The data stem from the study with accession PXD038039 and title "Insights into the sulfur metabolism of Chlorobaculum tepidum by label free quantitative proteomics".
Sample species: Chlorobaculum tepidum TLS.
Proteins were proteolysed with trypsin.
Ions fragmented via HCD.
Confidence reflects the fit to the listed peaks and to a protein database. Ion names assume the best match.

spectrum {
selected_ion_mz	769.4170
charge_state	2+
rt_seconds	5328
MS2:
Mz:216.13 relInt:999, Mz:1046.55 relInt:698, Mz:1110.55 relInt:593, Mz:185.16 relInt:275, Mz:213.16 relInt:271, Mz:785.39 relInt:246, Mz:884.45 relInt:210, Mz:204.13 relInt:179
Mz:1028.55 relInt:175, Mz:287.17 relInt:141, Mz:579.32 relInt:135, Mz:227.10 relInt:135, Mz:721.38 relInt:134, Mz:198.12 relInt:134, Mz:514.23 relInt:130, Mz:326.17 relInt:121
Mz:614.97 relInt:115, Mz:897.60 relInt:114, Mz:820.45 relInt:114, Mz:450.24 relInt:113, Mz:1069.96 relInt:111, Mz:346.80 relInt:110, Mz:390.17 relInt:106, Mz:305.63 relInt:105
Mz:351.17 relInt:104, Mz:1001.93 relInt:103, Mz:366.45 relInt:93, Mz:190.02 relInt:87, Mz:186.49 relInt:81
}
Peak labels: 204.13 = y2, 351.17 = y3, 514.23 = y4, 785.39 = y7, 884.45 = y8, 1110.55 = y10, 213.16 = b2, 287.17 = y3-64, 450.24 = y4-64, 721.38 = y7-64, 820.45 = y8-64, 1046.55 = y10-64, 185.16 = a2, 326.17 = PEV internal
Peptide candidates:
1. LVSKPEVGTIYM(ox)GK (99%)
Intensity explained: 56%
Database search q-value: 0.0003
Source protein: Polyribonucleotide nucleotidyltransferase (pnp, Q8KBY3)
Location: 632-645
Observed mass: 1536.819 Da
Cleavage: one end was not made by the enzyme
Order not fixed by the main ion series: L1-V2, S3-K4, P5-E6, G8-I10, G13-K14